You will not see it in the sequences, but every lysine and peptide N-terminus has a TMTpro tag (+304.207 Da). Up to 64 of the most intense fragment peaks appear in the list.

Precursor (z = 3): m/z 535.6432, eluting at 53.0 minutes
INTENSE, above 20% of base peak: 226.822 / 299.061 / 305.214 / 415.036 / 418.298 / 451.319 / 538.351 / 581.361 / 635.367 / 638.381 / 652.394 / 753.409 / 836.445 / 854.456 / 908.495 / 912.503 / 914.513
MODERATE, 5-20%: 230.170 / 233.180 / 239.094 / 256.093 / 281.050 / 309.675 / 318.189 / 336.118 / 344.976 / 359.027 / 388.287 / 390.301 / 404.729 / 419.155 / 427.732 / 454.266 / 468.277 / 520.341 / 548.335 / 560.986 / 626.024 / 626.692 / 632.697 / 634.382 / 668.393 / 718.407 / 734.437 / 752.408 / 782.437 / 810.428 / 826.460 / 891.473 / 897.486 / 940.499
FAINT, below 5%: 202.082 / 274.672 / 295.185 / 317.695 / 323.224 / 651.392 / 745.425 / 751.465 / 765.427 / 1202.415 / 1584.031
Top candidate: IYGDTVNSK (confidence 0.99)
Modifications: only the fixed ones
Calculated monoisotopic mass: 1603.9067 Da
Precursor error: +0.7 ppm
Intensity explained: 60%
Cleavages seen: 8 of 8
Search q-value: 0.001
Order taken from the database: none
Annotation: 451.319 [y1 +K] | 538.351 [y2 +S] | 652.394 [y3 +N] | 751.465 [y4 +V] | 418.298 [b1 +I] | 581.361 [b2 +Y] | 638.381 [b3 +G] | 753.409 [b4 +D] | 854.456 [b5 +T] | 520.341 [y2-H2O] | 634.382 [y3-H2O] | 635.367 [y3-NH3] | 317.695 [y3-H2O 2+] | 318.189 [y3-NH3 2+] | 734.437 [y4-NH3] | 836.445 [b5-H2O] | 390.301 [a1] | 826.460 [a5] | 202.082 [internal NS] | 336.118 [internal YGD] | 305.214 [tag ion]

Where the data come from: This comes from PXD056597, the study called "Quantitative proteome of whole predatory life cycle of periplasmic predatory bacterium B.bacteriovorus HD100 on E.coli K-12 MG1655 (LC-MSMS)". Sample: Bdellovibrio bacteriovorus HD100. enzyme=trypsin. Measurements were performed with Orbitrap Fusion Lumos as the instrument.